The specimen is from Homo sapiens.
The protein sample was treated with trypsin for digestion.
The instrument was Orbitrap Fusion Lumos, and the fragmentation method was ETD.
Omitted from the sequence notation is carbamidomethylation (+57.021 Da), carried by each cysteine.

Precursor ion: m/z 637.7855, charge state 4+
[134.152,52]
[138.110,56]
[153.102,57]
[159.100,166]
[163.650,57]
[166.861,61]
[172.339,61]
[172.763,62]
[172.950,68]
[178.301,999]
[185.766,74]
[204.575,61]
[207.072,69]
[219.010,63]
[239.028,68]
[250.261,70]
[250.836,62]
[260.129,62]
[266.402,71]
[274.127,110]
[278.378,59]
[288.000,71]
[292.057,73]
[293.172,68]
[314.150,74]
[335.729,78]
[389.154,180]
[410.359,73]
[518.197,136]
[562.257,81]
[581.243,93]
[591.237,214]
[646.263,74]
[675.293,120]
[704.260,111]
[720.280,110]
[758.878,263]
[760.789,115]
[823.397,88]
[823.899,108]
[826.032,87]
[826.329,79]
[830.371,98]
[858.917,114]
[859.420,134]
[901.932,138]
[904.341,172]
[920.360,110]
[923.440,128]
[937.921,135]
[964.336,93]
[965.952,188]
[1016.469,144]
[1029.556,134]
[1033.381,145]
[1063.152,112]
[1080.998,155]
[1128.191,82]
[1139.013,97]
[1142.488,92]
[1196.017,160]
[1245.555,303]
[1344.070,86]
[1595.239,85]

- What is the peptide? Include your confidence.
  * GDDQLELIKDDEKEAEEGEDDR (near certain)

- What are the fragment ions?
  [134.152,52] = ?
[138.110,56] = ?
[153.102,57] = ?
[159.100,166] = z1
[163.650,57] = ?
[166.861,61] = ?
[172.339,61] = ?
[172.763,62] = ?
[172.950,68] = ?
[178.301,999] = ?
[185.766,74] = ?
[204.575,61] = ?
[207.072,69] = ?
[219.010,63] = ?
[239.028,68] = ?
[250.261,70] = ?
[250.836,62] = ?
[260.129,62] = ?
[266.402,71] = ?
[274.127,110] = z2
[278.378,59] = ?
[288.000,71] = ?
[292.057,73] = ?
[293.172,68] = ?
[314.150,74] = ?
[335.729,78] = ?
[389.154,180] = z3
[410.359,73] = ?
[518.197,136] = z4
[562.257,81] = ?
[581.243,93] = z10^2
[591.237,214] = y5
[646.263,74] = ?
[675.293,120] = c6
[704.260,111] = z6
[720.280,110] = y6
[758.878,263] = c13^2
[760.789,115] = z13^2
[823.397,88] = c14^2
[823.899,108] = c14^2 isotope
[826.032,87] = ?
[826.329,79] = ?
[830.371,98] = ?
[858.917,114] = c15^2
[859.420,134] = c15^2 isotope
[901.932,138] = ?
[904.341,172] = z8
[920.360,110] = y8
[923.440,128] = c16^2
[937.921,135] = z16^2
[964.336,93] = ?
[965.952,188] = ?
[1016.469,144] = c18^2
[1029.556,134] = c9
[1033.381,145] = z9
[1063.152,112] = ?
[1080.998,155] = c19^2
[1128.191,82] = ?
[1139.013,97] = ?
[1142.488,92] = ?
[1196.017,160] = c21^2
[1245.555,303] = ?
[1344.070,86] = ?
[1595.239,85] = ?

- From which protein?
  Heterogeneous nuclear ribonucleoprotein C-like 1 (HNRNPCL1, O60812), residues 263 to 284 (not unique: other genes encoding it, 1).

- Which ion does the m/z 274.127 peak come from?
  Identity of m/z 274.127: z2 - the last 2 residues (DR), charge 1+.

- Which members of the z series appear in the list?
  z1, z2, z3, z4, z6, z8, z9, z10, z13 and z16.